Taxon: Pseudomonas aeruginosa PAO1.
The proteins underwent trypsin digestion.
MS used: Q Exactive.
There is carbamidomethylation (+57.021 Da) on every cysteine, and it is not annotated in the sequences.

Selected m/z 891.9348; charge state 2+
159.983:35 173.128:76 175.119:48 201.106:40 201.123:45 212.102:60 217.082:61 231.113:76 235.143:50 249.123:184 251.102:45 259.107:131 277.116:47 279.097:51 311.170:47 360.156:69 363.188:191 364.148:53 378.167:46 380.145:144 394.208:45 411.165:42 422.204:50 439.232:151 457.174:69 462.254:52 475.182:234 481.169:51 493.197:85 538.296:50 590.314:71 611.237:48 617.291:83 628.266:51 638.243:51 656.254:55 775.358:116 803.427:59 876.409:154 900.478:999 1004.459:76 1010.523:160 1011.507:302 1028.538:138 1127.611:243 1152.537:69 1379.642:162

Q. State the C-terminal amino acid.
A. K, that is, lysine.

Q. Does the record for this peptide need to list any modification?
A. No reportable modification.

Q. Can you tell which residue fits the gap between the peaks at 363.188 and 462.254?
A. The gap equals 99.066 and corresponds to valine (V), which has a residue mass of 99.068.

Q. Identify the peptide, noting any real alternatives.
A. EFTDYVQPNVQVSEK [0.99]

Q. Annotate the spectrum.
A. internal-PN = 212.102; internal-TD = 217.082; a2 = 249.123; internal-DY-CO = 251.102; b2-H2O = 259.107; b2 = 277.116; internal-DY = 279.097; internal-PNV = 311.170; b3-H2O = 360.156; y3 = 363.188; internal-FTD = 364.148; b3 = 378.167; internal-TDY = 380.145; internal-VQPN = 439.232; y4 = 462.254; b4-H2O = 475.182; b4 = 493.197; internal-PNVQV = 538.296; y5 = 590.314; a5 = 628.266; b5-H2O = 638.243; b5 = 656.254; y7 = 803.427; y8 = 900.478; y9-H2O = 1010.523; y9-NH3 = 1011.507; y9 = 1028.538; y10 = 1127.611

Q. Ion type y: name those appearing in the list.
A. y3, y4, y5, y7, y8, y9 and y10.

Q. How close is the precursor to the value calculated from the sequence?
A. Calculated m/z 891.9309 implies an error of +4.4 ppm.

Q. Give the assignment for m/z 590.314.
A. The peak at m/z 590.314 is the ion y5, which here means the last 5 residues (QVSEK), charge 1+.